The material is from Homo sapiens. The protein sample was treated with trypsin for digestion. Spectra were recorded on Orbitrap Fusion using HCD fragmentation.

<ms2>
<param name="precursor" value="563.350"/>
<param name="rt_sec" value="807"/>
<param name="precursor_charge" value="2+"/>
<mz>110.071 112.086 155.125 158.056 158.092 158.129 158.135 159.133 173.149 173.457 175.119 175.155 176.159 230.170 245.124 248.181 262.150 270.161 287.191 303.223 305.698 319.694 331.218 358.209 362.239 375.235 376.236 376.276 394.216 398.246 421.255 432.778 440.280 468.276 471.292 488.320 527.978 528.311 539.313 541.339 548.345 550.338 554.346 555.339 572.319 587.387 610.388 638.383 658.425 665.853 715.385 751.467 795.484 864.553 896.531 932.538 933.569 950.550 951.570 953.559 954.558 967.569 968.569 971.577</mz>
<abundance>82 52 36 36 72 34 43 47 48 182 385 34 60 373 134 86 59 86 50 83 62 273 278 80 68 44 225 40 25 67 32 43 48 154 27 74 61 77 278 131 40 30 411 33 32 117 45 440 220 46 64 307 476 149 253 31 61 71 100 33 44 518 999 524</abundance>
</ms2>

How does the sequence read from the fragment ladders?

Converting the precursor at m/z 563.350 (2+) to neutral mass gives 1124.685 Da.

y series, reading in from the C-terminus, initial value water plus a proton (19.018):
y1 175.119: +156.101 = R
y2 262.150: +87.031 = S
y3 375.235: +113.085 = L/I
y4 488.320: +113.085 = L/I
y5 587.387: +99.067 = V
y6 658.425: +71.038 = A
y7 795.484: +137.059 = H
Last y -> MH+ (whole peptide): 330.21 = T with the terminal +229.16

The b ions, taken from the N-terminus, build up from a proton (1.007):
b1 331.218: +330.211 = T with the terminal +229.16
b2 468.276: +137.058 = H
b3 539.313: +71.037 = A
b4 638.383: +99.070 = V
b5 751.467: +113.084 = L/I
b6 864.553: +113.086 = L/I
(MH+ - H2O) less the final b ion: 243.13 = a gap (could be R + S, in either order)

The spectrum matches [TMT6plex]-THAVILSR, whose calculated mass is 1124.687 Da. The masses do not tell L from I, so that choice is not read from the ladders.

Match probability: 0.99
Labelled peaks: 110.071 [imm H] | 112.086 [imm R-17] | 158.092 [y1-17] | 175.119 [y1] | 230.170 [whole tag] | 245.124 [y2-17] | 262.150 [y2] | 303.223 [a1] | 319.694 [b4^2+] | 331.218 [b1] | 358.209 [y3-17] | 375.235 [y3] | 376.236 [b5^2+] | 398.246 [y7^2+] | 421.255 [HAVI internal] | 432.778 [b6^2+] | 440.280 [a2] | 468.276 [b2] | 471.292 [y4-17] | 488.320 [y4] | 539.313 [b3] | 554.346 [parent-18^2+] | 587.387 [y5] | 610.388 [a4] | 638.383 [b4] | 658.425 [y6] | 751.467 [b5] | 795.484 [y7] | 864.553 [b6] | 933.569 [b7-18]